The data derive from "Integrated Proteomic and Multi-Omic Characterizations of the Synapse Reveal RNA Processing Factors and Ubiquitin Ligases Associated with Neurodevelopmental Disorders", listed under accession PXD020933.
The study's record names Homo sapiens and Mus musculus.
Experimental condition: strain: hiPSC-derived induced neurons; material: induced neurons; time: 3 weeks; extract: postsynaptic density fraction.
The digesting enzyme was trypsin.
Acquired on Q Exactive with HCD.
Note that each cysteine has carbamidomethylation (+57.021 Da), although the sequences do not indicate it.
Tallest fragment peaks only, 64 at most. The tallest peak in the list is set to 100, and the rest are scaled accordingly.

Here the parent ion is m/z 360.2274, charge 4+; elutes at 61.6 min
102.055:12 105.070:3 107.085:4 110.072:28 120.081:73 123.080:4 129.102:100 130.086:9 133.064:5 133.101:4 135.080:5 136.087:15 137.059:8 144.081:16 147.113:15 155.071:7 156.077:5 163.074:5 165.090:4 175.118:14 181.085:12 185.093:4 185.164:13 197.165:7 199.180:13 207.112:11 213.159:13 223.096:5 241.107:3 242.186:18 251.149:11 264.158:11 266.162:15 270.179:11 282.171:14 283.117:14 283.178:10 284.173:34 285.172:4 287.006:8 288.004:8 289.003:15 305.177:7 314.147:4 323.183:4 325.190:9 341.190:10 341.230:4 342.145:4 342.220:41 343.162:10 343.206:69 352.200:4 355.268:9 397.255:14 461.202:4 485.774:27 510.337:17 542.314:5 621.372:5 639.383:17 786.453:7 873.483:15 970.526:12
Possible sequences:
* ILKLPSFELLHK 99%
Molecular formula: C70H116N16O16; Calculated monoisotopic mass: 1436.8755 Da; Observed mass: 1436.880 Da; Order not fixed by the main ion series: I1-K3
Peak labels:
Imm-E	102.055
Imm-H	110.072
Imm-F	120.081
y1-H2O	129.102
y1-NH3	130.086
y1	147.113
a2	199.180
y2-H2O	266.162
y2	284.173
b3	355.268
y3	397.255
int PSFE	461.202
y8(2+)	485.774
y4	510.337
y9(2+)	542.314
y5-H2O	621.372
y5	639.383
y6	786.453
y7	873.483
y8	970.526